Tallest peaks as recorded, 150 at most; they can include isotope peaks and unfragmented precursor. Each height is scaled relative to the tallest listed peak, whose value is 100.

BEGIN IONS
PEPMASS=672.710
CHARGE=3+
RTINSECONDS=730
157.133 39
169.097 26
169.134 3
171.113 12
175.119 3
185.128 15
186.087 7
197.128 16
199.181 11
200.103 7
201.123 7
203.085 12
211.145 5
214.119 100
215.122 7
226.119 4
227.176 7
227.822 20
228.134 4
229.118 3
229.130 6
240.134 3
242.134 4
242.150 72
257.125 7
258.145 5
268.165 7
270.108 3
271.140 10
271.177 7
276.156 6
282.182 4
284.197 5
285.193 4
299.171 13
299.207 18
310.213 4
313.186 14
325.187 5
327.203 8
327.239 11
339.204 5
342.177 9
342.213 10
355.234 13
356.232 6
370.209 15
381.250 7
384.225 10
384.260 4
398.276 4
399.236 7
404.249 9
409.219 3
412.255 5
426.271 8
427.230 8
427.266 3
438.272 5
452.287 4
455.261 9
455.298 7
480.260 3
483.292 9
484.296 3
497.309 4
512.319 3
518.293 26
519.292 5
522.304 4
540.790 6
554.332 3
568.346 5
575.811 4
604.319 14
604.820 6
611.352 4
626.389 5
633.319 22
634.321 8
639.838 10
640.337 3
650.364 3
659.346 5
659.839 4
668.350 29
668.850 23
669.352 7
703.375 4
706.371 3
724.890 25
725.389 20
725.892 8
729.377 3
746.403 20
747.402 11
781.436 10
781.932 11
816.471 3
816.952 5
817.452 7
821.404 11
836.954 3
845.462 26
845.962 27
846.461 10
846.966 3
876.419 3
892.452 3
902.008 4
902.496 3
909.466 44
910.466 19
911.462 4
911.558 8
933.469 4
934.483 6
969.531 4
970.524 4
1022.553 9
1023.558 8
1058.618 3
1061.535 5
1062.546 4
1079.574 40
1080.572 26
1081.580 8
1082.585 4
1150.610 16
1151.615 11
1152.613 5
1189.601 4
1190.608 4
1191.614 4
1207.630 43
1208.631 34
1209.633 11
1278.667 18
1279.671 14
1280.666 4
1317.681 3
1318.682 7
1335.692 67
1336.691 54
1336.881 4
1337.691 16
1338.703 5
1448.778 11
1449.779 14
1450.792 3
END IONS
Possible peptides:
  AAAIGALLGAGAGLYLDNKEK 99%
PTMs: none | Explained intensity: 76%
Ions assigned:
ion	m/z
int(AI-CO)	157.133
int(IG)	171.113
int(AI)	185.128
int(GAG)	186.087
int(LL-CO)	199.181
int(AGA)	200.103
int(LD-CO)	201.123
b3	214.119
b3 M+1	215.122
int(LL)	227.176
int(LD)	229.118
int(AIG)	242.150
int(GAGA)	257.125
y2-H2O	258.145
y2	276.156
int(LLG)	284.197
int(LGAG)	299.171
a4	299.207
int(AAIG)	313.186
b4	327.203
int(IGAL)	355.234
a5	356.232
b5	384.225
y3	404.249
a6	427.266
b6	455.261
y4	518.293
y4 M+1	519.292
b7	568.346
y10++	575.811
y11++	604.319
y11++ M+1	604.820
y5	633.319
y5 M+1	634.321
y12++	639.838
y12++ M+1	640.337
y13-H2O++	659.346
y13-NH3++	659.839
y13++	668.350
y13++ M+1	668.850
y13++ M+2	669.352
y14++	724.890
y14++ M+1	725.389
y14++ M+2	725.892
y6-NH3	729.377
y6	746.403
y6 M+1	747.402
y15++	781.436
y15++ M+1	781.932
y16++	816.952
y16++ M+1	817.452
y17++	845.462
y17++ M+1	845.962
y17++ M+2	846.461
y17++ M+3	846.966
y18++	902.008
y7	909.466
y7 M+1	910.466
y7 M+2	911.462
y8	1022.553
y8 M+1	1023.558
y9	1079.574
y9 M+1	1080.572
y9 M+2	1081.580
y9 M+3	1082.585
y10	1150.610
y10 M+1	1151.615
y10 M+2	1152.613
y11-NH3	1190.608
y11-NH3 M+1	1191.614
y11	1207.630
y11 M+1	1208.631
y11 M+2	1209.633
y12	1278.667
y12 M+1	1279.671
y12 M+2	1280.666
y13-H2O	1317.681
y13	1335.692
y13 M+1	1336.691
y13 M+2	1337.691
y13 M+3	1338.703
y14	1448.778
y14 M+1	1449.779
y14 M+2	1450.792

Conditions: The digesting enzyme was trypsin. These spectra were measured on Orbitrap Exploris 240.